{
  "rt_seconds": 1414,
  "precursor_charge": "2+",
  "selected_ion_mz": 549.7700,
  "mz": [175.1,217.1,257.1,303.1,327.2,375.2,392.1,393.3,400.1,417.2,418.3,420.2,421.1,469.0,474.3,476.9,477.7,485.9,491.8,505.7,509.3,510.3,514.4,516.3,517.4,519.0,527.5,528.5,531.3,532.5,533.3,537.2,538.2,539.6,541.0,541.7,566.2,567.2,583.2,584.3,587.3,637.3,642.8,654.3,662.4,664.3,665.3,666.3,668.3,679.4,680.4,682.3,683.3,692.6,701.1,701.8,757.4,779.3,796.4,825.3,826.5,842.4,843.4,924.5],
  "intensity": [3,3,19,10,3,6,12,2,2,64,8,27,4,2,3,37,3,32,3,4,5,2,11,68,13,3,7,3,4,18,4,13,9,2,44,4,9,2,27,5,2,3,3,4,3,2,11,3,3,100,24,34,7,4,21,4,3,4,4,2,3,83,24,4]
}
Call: AGQYYVNQR
Confidence: confident, 99%
Molecular formula: C48H71N15O15; Monoisotopic mass: 1097.5254 Da; Intensity explained: 78%; Backbone bonds with an ion: 8 of 8; Neutral mass: 1097.525 Da
Interpreted peaks:
y1 175.1
b3 257.1
y2 303.1
a4 392.1
y3-NH3 400.1
y3 417.2
y3 isotope 418.3
b4 420.2
b4 isotope 421.1
y7++ 485.9
y8++ 514.4
y4 516.3
y4 isotope 517.4
precursor-H2O++ 541.0
b5-NH3 566.2
b5-NH3 isotope 567.2
b5 583.2
b5 isotope 584.3
a6 654.3
b6-H2O 664.3
b6-NH3 665.3
b6-NH3 isotope 666.3
y5 679.4
y5 isotope 680.4
b6 682.3
b6 isotope 683.3
b7-NH3 779.3
b7 796.4
y6-NH3 825.3
y6 842.4
y6 isotope 843.4
b8 924.5

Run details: The peptides come from proteins digested with trypsin. The spectra come from LTQ Orbitrap Velos, and fragmentation was by CID. Fragment tolerance: 0.5 m/z.